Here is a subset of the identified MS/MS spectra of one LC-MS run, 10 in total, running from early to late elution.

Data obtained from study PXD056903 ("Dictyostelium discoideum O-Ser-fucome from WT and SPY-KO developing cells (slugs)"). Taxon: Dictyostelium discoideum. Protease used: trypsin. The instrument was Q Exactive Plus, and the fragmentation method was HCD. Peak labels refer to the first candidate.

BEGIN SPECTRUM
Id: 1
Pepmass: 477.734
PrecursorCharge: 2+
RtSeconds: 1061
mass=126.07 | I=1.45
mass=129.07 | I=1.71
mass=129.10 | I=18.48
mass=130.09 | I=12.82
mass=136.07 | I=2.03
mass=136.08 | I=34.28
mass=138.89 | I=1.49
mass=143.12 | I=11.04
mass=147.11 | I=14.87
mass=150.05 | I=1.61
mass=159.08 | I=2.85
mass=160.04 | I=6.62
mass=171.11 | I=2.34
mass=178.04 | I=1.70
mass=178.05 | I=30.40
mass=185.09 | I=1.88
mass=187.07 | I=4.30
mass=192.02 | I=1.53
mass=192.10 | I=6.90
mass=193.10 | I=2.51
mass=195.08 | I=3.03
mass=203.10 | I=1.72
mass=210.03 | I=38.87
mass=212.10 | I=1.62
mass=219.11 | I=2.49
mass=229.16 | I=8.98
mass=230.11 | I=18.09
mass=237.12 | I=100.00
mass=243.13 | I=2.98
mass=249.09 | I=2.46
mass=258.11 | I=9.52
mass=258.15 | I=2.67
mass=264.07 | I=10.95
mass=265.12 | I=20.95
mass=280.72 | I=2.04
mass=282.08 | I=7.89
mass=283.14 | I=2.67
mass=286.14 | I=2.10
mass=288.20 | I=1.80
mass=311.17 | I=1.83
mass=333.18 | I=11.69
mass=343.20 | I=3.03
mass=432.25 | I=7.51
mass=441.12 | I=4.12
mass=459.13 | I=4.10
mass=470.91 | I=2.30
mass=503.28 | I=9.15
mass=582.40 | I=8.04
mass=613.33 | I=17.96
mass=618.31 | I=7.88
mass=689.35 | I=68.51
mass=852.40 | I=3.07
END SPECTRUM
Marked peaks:
y1: 147.11
y3: 333.18
y4: 432.25
y5: 503.28
y6: 618.31
y7: 689.35
b2: 265.12
y1-H2O: 129.10
y1-NH3: 130.09
y2-H2O: 258.15
a2: 237.12
AV-CO internal: 143.12
AD-CO internal: 159.08
AV internal: 171.11
AD internal: 187.07
ADA internal: 258.11
DAV internal: 286.14
imm(Y): 136.08
Possible identities:
1. TYADAVGEK via the M+1 peak (99%)
Modified residues: none
Formula: C41H64N10O16
Theoretical neutral mass: 952.4502 Da
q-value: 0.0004
Measured neutral mass: 953.453 Da (M+1 peak)

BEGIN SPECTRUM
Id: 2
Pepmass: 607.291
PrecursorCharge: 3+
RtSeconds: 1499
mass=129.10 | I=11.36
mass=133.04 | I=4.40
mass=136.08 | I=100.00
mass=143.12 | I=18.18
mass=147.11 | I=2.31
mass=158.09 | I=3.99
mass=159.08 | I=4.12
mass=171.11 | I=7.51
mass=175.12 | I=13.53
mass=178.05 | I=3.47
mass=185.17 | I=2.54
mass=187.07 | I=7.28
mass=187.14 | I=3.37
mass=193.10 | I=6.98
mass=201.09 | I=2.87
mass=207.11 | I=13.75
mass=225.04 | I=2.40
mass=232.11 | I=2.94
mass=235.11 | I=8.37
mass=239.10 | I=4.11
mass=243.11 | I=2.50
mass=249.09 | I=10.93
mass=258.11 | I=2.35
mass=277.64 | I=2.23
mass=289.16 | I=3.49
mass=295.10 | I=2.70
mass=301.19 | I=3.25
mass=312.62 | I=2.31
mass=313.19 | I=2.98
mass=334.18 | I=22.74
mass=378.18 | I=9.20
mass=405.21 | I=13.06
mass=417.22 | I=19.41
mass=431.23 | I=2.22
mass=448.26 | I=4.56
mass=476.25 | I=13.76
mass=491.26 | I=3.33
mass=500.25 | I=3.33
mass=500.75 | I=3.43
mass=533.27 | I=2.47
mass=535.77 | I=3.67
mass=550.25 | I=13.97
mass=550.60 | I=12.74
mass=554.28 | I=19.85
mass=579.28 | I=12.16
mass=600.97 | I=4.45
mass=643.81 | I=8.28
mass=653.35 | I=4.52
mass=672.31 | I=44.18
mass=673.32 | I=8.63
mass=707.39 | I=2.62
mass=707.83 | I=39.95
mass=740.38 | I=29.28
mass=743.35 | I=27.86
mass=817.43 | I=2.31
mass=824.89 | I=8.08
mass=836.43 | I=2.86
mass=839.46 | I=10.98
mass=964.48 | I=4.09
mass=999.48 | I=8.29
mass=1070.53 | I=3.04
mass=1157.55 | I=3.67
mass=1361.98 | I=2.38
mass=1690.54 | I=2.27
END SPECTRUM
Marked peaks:
y1: 175.12
y4: 417.22
y5: 554.28
y5++: 277.64
y6: 653.35
y7: 740.38
y8: 839.46
y9: 999.48
y9++: 500.25
y10: 1070.53
y10++: 535.77
y11: 1157.55
y11++: 579.28
y12++: 643.81
y13++: 672.31
y14++: 707.83
y15++: 743.35
y16++: 824.89
b2: 171.11
b3: 334.18
b4: 405.21
b5: 476.25
b6: 533.27
y1-NH3: 158.09
a2: 143.12
a5: 448.26
SA internal: 159.08
GE internal: 187.07
YA-CO internal: 207.11
YA internal: 235.11
GAN internal: 243.11
AGE internal: 258.11
imm(C(cam)): 133.04
imm(Y): 136.08
y9++ isotope: 500.75
Possible identities:
1. GLYAAGESAC[Carbamidomethyl]VSVHGANR via the M+1 peak (99%)
Modified residues: carbamidomethylation on C10
Formula: C75H119N25O26S
Theoretical neutral mass: 1817.8479 Da
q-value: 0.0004
Measured neutral mass: 1818.851 Da (M+1 peak)

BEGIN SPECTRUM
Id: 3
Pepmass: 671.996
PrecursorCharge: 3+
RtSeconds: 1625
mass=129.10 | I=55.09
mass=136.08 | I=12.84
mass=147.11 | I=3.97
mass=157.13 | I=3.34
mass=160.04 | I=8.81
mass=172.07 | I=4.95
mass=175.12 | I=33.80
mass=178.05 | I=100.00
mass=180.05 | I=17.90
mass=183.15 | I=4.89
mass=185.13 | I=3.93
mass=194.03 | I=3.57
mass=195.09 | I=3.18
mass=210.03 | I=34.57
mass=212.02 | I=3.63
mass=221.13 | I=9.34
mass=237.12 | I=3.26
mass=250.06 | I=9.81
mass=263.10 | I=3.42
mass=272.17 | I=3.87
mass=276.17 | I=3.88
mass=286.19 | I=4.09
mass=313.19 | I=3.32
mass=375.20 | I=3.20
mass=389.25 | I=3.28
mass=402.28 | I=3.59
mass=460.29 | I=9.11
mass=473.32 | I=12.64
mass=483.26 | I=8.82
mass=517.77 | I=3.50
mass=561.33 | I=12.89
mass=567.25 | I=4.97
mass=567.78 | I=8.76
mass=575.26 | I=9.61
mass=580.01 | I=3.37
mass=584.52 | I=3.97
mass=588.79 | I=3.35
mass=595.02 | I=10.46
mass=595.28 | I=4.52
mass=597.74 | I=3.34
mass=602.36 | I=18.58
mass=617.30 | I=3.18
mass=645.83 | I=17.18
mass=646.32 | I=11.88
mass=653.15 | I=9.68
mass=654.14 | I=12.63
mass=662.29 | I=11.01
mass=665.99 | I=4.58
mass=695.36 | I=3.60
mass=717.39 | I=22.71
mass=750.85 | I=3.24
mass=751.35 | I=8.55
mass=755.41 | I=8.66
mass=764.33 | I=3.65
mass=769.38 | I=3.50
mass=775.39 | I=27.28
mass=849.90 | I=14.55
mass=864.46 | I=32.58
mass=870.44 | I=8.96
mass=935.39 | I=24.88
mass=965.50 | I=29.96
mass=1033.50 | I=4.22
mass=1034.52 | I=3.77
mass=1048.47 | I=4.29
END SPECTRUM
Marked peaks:
y1: 175.12
y3: 402.28
y4: 473.32
y5: 602.36
y6: 717.39
y7: 864.46
y8: 965.50
y8++: 483.26
b2: 276.17
b7: 764.33
b9: 935.39
b10: 1048.47
b11++: 575.26
y2-NH3: 286.19
prec-NH3+++: 665.99
Possible identities:
1. KFDSNGDGNITFDEAVKR via the M+1 peak (99%)
Modified residues: none
Formula: C86H133N25O31
Theoretical neutral mass: 2011.9599 Da
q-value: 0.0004
Measured neutral mass: 2012.966 Da (M+1 peak)

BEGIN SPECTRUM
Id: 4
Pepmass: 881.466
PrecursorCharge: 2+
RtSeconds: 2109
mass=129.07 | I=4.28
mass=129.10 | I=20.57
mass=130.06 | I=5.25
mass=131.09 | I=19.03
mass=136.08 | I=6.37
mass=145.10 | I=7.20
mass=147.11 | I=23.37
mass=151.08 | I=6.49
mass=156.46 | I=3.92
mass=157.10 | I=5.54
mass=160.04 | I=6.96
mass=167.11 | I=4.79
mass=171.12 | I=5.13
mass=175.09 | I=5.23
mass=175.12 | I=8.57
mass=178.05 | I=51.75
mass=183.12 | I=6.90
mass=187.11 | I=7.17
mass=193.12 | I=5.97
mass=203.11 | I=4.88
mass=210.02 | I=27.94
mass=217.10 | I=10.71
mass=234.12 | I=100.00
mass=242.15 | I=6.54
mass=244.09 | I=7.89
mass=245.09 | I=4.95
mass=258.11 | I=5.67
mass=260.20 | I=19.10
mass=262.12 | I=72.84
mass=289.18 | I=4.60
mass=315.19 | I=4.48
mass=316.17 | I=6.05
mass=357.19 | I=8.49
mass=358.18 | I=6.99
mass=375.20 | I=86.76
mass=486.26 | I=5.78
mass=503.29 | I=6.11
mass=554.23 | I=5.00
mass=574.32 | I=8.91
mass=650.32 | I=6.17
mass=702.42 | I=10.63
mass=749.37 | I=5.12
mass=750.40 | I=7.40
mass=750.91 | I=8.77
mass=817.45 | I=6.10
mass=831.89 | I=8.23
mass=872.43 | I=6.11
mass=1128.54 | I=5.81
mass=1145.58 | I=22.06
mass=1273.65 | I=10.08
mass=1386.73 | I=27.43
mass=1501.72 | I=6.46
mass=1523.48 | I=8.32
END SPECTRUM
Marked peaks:
y1: 147.11
y2: 260.20
y5: 574.32
y6: 702.42
y7: 817.45
y10: 1145.58
y11: 1273.65
y12: 1386.73
y13++: 750.40
b2: 262.12
b3: 375.20
b13: 1501.72
y1-H2O: 129.10
y4-NH3: 486.26
y10-NH3: 1128.54
b2-NH3: 245.09
b3-H2O: 357.19
b3-NH3: 358.18
a2: 234.12
LQ internal: 242.15
QD internal: 244.09
QE internal: 258.11
y13++ isotope: 750.91
Possible identities:
1. NFILQEAQDKANEIK via the M+1 peak (99%)
Modified residues: none
Formula: C77H125N21O26
Theoretical neutral mass: 1759.9105 Da
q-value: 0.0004
Measured neutral mass: 1760.917 Da (M+1 peak)

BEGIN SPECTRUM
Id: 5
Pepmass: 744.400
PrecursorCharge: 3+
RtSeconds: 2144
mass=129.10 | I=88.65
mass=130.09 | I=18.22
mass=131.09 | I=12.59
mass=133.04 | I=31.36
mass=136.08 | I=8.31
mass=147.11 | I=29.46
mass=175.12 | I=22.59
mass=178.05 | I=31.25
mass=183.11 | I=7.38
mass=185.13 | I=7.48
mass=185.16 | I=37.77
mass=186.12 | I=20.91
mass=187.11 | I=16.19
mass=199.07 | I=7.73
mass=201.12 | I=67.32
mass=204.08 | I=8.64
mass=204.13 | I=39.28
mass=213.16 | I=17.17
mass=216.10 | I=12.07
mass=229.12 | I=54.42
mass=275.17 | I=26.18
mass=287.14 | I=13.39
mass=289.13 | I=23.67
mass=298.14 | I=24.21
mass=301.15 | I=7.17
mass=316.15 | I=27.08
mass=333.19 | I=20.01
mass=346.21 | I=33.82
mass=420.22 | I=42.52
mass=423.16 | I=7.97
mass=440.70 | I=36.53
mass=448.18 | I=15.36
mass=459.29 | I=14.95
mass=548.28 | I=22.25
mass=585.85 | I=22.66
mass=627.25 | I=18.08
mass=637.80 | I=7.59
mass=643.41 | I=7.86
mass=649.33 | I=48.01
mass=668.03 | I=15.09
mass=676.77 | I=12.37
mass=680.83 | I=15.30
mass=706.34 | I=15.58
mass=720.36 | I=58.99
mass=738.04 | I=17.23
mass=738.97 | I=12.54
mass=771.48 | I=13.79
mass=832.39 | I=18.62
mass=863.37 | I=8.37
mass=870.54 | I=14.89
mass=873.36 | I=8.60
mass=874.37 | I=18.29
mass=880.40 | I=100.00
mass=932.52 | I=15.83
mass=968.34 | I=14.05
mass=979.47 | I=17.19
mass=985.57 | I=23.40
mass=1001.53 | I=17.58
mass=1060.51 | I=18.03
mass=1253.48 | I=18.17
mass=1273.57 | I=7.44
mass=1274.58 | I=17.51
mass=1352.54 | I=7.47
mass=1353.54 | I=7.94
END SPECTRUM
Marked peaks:
y1: 147.11
y2: 204.13
y3: 275.17
y4: 346.21
y5: 459.29
y7: 643.41
y8: 771.48
y9: 870.54
y10: 985.57
y12++: 585.85
y19++: 1001.53
y19+++: 668.03
b2: 229.12
b3: 316.15
b7: 832.39
b9: 1060.51
b12++: 680.83
y1-H2O: 129.10
y1-NH3: 130.09
y2-H2O: 186.12
y2-NH3: 187.11
b3-H2O: 298.14
a2: 201.12
DGK internal: 301.15
imm(C(cam)): 133.04
Possible identities:
1. VESVC[Carbamidomethyl]KELDGKDVQALIAAGK via the M+1 peak (99%)
Modified residues: carbamidomethylation on C5
Formula: C95H164N26O33S
Theoretical neutral mass: 2229.1675 Da
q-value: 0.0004
Measured neutral mass: 2230.178 Da (M+1 peak)

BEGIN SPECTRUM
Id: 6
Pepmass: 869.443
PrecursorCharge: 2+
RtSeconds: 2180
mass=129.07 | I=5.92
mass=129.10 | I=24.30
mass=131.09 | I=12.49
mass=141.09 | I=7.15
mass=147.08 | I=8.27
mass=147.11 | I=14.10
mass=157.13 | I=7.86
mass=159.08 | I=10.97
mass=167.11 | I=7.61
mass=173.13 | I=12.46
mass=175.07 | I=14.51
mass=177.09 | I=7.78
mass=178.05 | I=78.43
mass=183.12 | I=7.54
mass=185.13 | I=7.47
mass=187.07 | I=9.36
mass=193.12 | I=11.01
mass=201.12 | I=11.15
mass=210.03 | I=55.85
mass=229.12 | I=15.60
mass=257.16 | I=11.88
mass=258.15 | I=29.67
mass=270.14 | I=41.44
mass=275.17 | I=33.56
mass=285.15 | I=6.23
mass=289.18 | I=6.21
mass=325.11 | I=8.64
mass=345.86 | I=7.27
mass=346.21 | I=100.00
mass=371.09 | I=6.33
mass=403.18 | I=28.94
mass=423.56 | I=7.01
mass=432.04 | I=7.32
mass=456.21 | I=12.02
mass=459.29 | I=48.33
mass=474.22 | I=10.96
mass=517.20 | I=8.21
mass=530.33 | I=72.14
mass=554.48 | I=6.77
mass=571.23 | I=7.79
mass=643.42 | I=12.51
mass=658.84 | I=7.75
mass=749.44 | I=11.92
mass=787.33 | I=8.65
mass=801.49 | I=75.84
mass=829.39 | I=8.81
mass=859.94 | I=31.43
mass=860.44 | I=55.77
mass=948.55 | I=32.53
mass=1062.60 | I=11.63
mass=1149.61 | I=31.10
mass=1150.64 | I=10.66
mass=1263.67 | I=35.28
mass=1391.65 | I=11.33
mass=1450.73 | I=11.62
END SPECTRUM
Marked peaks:
y1: 147.11
y2: 275.17
y3: 346.21
y4: 459.29
y5: 530.33
y6: 643.42
y8: 801.49
y9: 948.55
y10: 1062.60
y12: 1263.67
b2: 175.07
b4: 403.18
b5: 474.22
y1-H2O: 129.10
y2-H2O: 257.16
y2-NH3: 258.15
b3-H2O: 270.14
b5-H2O: 456.21
b6-NH3: 571.23
a2: 147.08
prec-H2O++: 859.94
prec-NH3++: 860.44
IA-CO internal: 157.13
GT internal: 159.08
SI-CO internal: 173.13
IA internal: 185.13
DA internal: 187.07
SI internal: 201.12
ID internal: 229.12
Possible identities:
1. SSIDANSNFGTIALAQK via the M+1 peak (99%)
Modified residues: none
Formula: C74H121N21O27
Theoretical neutral mass: 1735.8741 Da
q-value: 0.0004
Measured neutral mass: 1736.871 Da (M+1 peak)

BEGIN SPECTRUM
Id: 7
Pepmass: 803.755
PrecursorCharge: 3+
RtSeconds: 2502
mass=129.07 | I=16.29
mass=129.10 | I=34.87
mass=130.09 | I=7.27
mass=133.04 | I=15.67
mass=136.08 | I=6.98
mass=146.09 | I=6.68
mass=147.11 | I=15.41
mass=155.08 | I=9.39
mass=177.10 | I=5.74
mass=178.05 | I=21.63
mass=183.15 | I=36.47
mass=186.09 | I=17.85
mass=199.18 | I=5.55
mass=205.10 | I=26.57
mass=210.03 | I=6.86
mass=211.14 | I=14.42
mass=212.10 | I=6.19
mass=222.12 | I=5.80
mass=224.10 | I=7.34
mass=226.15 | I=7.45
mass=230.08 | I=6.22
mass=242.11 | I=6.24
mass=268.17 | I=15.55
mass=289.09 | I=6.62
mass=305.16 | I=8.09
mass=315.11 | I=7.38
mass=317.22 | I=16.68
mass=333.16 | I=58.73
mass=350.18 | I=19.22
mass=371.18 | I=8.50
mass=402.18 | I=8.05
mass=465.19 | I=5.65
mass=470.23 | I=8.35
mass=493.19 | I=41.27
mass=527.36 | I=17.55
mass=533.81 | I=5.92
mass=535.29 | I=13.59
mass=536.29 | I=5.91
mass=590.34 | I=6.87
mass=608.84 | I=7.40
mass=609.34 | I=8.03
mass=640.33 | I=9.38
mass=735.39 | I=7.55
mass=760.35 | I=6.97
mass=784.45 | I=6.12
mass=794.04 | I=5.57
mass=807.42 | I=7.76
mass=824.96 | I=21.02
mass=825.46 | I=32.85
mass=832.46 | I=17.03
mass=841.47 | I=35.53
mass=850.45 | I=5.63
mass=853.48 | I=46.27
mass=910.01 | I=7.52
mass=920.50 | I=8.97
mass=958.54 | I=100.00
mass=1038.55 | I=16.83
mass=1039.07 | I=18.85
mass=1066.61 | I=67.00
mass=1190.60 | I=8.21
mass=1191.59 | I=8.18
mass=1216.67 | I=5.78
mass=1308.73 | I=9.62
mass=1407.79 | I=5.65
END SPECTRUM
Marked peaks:
y1: 147.11
y3: 317.22
y5: 527.36
y7: 784.45
y8: 841.47
y10: 1066.61
y10++: 533.81
y11++: 590.34
y12: 1308.73
y13: 1407.79
y16++: 824.96
y17++: 853.48
y18++: 910.01
y19++: 958.54
y20++: 1038.55
y21+++: 735.39
b2: 205.10
b3: 333.16
b4: 493.19
b7: 760.35
y1-H2O: 129.10
y1-NH3: 130.09
a2: 177.10
a3: 305.16
a4: 465.19
GP internal: 155.08
PL-CO internal: 183.15
GQ internal: 186.09
PL internal: 211.14
GPG internal: 212.10
PGS-H2O internal: 224.10
PK internal: 226.15
PGS internal: 242.11
PLG internal: 268.17
QC[Carbamidomethyl] internal: 289.09
GPC[Carbamidomethyl] internal: 315.11
C[Carbamidomethyl]PL internal: 371.18
PGSVE internal: 470.23
imm(C(cam)): 133.04
y16++ isotope: 825.46
Possible identities:
1. FGQC[Carbamidomethyl]PLGPGSVELPKGPC[Carbamidomethyl]PLGLK via the M+1 peak (99%)
Modified residues: carbamidomethylation on C4 and carbamidomethylation on C18
Formula: C108H174N28O30S2
Theoretical neutral mass: 2407.2392 Da
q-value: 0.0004
Measured neutral mass: 2408.243 Da (M+1 peak)

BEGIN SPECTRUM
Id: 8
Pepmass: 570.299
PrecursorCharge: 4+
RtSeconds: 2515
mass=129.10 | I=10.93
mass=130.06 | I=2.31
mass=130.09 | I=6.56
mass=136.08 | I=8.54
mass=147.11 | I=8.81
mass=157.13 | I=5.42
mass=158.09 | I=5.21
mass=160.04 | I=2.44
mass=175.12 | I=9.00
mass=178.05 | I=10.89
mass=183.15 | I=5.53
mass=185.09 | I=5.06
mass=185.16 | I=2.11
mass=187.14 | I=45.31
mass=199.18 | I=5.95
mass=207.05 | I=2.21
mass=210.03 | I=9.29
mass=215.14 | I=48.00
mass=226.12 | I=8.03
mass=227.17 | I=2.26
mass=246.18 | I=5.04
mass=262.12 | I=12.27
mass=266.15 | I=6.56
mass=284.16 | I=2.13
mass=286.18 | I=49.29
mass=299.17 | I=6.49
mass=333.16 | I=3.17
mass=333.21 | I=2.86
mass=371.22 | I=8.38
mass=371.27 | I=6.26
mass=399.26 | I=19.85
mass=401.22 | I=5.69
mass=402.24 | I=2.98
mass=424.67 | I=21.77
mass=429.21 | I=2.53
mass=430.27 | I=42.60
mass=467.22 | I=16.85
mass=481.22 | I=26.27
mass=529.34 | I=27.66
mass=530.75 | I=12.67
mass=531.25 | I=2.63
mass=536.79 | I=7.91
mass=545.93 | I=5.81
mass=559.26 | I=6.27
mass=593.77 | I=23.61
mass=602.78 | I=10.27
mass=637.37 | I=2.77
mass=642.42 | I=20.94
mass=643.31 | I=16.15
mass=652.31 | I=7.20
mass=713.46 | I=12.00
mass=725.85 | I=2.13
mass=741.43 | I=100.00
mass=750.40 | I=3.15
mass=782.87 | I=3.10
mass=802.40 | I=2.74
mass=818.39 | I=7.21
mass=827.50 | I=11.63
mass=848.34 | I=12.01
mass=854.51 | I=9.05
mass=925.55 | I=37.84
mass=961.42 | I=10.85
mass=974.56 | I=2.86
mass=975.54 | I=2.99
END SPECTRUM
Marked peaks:
y1: 147.11
y2: 246.18
y3: 333.21
y4: 430.27
y5: 529.34
y6: 642.42
y7: 713.46
y8: 827.50
y9: 974.56
b9: 848.34
b9++: 424.67
b10: 961.42
b10++: 481.22
b11++: 530.75
b12++: 559.26
b13++: 602.78
b14++: 652.31
b15++: 725.85
b16++: 782.87
b17++: 818.39
b17+++: 545.93
y1-H2O: 129.10
y1-NH3: 130.09
b13-H2O++: 593.77
b14-H2O++: 643.31
VPS-H2O internal: 266.15
VPS internal: 284.16
NAI internal: 299.17
FNA internal: 333.16
Possible identities:
1. NHGHSNSGGLVGSVFNAIVPSVK via the M+1 peak (99%)
Modified residues: none
Formula: C99H157N31O31
Theoretical neutral mass: 2276.1662 Da
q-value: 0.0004
Measured neutral mass: 2277.167 Da (M+1 peak)

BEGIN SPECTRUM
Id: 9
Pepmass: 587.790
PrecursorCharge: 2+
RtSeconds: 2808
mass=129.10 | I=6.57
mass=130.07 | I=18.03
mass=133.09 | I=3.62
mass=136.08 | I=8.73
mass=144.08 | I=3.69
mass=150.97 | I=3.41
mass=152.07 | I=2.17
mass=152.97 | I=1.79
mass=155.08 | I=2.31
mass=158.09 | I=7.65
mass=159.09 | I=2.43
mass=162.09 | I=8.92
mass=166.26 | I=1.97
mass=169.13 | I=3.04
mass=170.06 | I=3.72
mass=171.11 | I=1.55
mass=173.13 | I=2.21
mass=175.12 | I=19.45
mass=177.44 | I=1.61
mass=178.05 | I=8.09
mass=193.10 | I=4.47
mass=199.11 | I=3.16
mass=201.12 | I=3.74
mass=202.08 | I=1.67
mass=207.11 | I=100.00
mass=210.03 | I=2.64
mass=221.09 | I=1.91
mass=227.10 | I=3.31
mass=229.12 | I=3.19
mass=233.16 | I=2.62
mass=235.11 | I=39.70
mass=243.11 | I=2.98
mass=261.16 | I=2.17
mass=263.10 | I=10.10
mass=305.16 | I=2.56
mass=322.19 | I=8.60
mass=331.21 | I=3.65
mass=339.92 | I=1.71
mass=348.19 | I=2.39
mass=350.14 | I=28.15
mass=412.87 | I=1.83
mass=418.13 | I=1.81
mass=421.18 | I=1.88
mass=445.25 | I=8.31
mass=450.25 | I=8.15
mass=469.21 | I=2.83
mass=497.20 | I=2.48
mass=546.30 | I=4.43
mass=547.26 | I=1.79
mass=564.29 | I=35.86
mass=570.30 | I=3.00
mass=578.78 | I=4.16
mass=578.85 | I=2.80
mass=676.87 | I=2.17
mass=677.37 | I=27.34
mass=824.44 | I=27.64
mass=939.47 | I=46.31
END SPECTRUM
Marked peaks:
y1: 175.12
y2: 322.19
y3: 450.25
y4: 564.29
y5: 677.37
y6: 824.44
y7: 939.47
b2: 235.11
b3: 350.14
b4: 497.20
y1-NH3: 158.09
y2-NH3: 305.16
y4-NH3: 547.26
a2: 207.11
a4: 469.21
prec-NH3++: 578.78
FL-CO internal: 233.16
NQ internal: 243.11
FL internal: 261.16
FD internal: 263.10
Possible identities:
1. SFDFLNQFR via the M+1 peak (99%)
Modified residues: none
Formula: C55H76N14O15
Theoretical neutral mass: 1172.5615 Da
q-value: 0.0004
Measured neutral mass: 1173.565 Da (M+1 peak)

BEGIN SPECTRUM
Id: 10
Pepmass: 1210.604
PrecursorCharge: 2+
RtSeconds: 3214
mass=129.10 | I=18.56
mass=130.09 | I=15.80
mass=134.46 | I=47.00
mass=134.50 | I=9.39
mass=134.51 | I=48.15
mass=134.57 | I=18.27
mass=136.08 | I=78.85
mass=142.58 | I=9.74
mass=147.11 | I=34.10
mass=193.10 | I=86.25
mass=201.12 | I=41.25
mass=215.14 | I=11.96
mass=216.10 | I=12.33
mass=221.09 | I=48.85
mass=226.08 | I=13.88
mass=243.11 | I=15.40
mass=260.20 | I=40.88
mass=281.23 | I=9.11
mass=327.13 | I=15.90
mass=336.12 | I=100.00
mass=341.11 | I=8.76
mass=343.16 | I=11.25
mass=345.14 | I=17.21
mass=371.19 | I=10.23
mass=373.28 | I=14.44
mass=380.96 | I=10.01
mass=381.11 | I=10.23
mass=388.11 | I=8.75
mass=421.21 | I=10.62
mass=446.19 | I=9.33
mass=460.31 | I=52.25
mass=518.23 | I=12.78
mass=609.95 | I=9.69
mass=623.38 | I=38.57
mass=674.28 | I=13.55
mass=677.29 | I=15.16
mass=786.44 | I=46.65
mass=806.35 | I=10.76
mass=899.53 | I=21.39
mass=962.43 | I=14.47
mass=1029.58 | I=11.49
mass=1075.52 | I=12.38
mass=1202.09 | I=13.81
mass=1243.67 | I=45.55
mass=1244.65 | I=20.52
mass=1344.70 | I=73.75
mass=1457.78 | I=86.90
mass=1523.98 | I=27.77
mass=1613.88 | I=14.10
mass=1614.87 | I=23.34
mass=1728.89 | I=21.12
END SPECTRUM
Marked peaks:
y1: 147.11
y2: 260.20
y3: 373.28
y4: 460.31
y5: 623.38
y6: 786.44
y7: 899.53
y10: 1243.67
y11: 1344.70
y12: 1457.78
y14: 1613.88
y15: 1728.89
b2: 221.09
b3: 336.12
b9: 962.43
b10: 1075.52
y1-H2O: 129.10
y1-NH3: 130.09
b6-NH3: 674.28
a2: 193.10
SL internal: 201.12
LT internal: 215.14
SQ internal: 216.10
NQ internal: 243.11
YY internal: 327.13
DLN internal: 343.16
SQE internal: 345.14
QEI internal: 371.19
TSQE internal: 446.19
imm(Y): 136.08
y14 isotope: 1614.87
Possible identities:
1. GYDLNQDGVLTSQEIYYSLLK via the M+1 peak (99%)
Modified residues: none
Formula: C109H167N25O37
Theoretical neutral mass: 2418.1955 Da
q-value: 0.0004
Measured neutral mass: 2419.193 Da (M+1 peak)